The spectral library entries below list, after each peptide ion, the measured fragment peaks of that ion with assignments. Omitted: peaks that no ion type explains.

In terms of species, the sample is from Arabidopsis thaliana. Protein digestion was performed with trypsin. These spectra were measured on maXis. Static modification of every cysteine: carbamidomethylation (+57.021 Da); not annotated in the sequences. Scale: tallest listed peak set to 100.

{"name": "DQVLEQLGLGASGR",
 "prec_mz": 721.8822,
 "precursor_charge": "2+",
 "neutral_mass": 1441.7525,
 "mass": [244.091, 343.164, 390.208, 447.230, 456.247, 617.338, 730.421, 808.431, 858.477, 987.519, 1100.609, 1101.605],
 "y": [37, 47, 21, 28, 39, 50, 37, 17, 53, 100, 25, 29],
 "annotation": ["b2", "b3", "y4", "y5", "b4", "y7", "y8", "b7-H2O", "y9", "y10", "y11", "y11+i"]}
Confidence in the match: high, 99%

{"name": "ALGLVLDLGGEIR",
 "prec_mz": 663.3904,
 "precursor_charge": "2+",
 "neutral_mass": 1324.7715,
 "mass": [242.147, 288.203, 355.233, 531.288, 644.372, 759.400, 855.460, 872.482, 971.548],
 "y": [15, 13, 17, 16, 44, 28, 15, 100, 23],
 "annotation": ["b3", "y2", "b4", "y5", "y6", "y7", "y8-NH3", "y8", "y9"]}
Confidence in the match: high, 99%